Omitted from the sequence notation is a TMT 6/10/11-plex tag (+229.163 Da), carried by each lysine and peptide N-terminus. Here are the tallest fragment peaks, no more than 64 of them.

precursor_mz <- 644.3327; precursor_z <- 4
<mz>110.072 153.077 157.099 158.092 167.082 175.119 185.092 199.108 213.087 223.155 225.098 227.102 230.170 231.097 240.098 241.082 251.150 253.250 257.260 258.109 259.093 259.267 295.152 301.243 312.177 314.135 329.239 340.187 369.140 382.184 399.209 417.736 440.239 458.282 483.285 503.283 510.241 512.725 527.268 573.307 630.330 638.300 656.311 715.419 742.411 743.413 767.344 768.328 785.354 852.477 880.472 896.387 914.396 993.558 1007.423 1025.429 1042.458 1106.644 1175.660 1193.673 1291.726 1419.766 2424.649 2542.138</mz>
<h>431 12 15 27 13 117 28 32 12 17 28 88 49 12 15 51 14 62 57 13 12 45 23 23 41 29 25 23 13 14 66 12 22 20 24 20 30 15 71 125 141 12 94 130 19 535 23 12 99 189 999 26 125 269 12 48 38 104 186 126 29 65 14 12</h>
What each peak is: y1 (175.12), y2 (312.18), y3 (399.21), y4 (527.27), y5 (656.31), y6 (785.35), y7 (914.40), y8 (1042.46), b1 (329.24), b2 (458.28), b3 (573.31), b4 (630.33), b5 (743.41), b6 (880.47), b7 (993.56), b8 (1106.64), b9 (1193.67), b11 (1419.77), y1-NH3 (158.09), y2-NH3 (295.15), y3-NH3 (382.18), y4-NH3 (510.24), y5-H2O (638.30), y6-H2O (767.34), y6-NH3 (768.33), y7-H2O (896.39), y8-NH3 (1025.43), y8-H2O^2+ (512.73), b9-H2O (1175.66), a1 (301.24), a5 (715.42), a6 (852.48), int SP-H2O (167.08), int SP (185.09), int PE-CO (199.11), int LH-CO (223.16), int SH (225.10), int PE (227.10), int EE-CO (231.10), int QE-H2O (240.10), int EE-H2O (241.08), int LH (251.15), int QE (258.11), int EE (259.09), int SPE (314.14), int PEL (340.19), H immonium (110.07), cleaved tag (230.17)
Peptide call: VEDGLHIISPELQEEEQSHR - 0.99
Elemental formula: C107[13C]4H177N30[15N]O39 | Intensity explained: 92% | Bonds covered: 18 of 19 | Protein: Cupin type-1 domain-containing protein (KIW84_061704, A0A9D4W4Y0) | Organism: Pisum sativum | Order not fixed by the main ion series: P10-E11

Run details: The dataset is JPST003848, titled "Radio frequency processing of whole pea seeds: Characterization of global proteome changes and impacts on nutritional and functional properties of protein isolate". Biological source: Lathyrus oleraceus subsp. oleraceus. The peptides result from digestion with trypsin. The instrument in this experiment was Q Exactive.